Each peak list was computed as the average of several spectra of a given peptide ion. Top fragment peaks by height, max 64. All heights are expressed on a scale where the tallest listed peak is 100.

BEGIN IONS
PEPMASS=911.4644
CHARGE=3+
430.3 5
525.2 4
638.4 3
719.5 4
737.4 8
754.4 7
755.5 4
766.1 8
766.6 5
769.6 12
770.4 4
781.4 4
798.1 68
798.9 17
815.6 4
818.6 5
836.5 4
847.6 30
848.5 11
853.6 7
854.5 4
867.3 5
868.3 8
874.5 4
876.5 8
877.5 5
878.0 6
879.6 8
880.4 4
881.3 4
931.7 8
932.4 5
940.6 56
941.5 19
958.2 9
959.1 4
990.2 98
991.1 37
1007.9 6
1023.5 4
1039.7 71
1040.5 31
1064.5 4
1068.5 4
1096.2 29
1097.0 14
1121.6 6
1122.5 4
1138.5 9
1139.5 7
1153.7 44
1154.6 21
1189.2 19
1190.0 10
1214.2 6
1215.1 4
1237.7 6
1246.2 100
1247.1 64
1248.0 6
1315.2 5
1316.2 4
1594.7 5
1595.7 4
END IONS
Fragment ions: 430.3 [y4], 1594.7 [y14], 798.1 [y14 2+], 847.6 [y15 2+], 940.6 [y16 2+], 990.2 [y17 2+], 1096.2 [y19 2+], 1153.7 [y20 2+], 1189.2 [y21 2+], 1246.2 [y22 2+], 754.4 [b7], 853.6 [b8], 1138.5 [b10], 958.2 [b17 2+], 525.2 [b5-NH3], 737.4 [b7-NH3], 836.5 [b8-NH3], 1121.6 [b10-NH3], 769.6 [y13 2+ or y20 3+], 1039.7 [y18 2+ or b9], 755.5 [b7 iso1], 854.5 [b8 iso1], 1122.5 [b10-NH3 iso1], 1139.5 [b10 iso1], 1595.7 [y14 iso1]
ID: LQNADLVVWVGPEM(ox)EAFMQKPVSK
ID confidence: 45%
Runners-up: LQNADLVVWVGPEMEAFM(ox)QKPVSK - 45%
The peaks do not settle the modification site.
Protein match: High-affinity zinc uptake system protein ZnuA (znuA, P39172); Residues: 72-95

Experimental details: Sample from Escherichia coli. Precursor fragmentation: CID. Fragment m/z values are accurate only to about 0.5.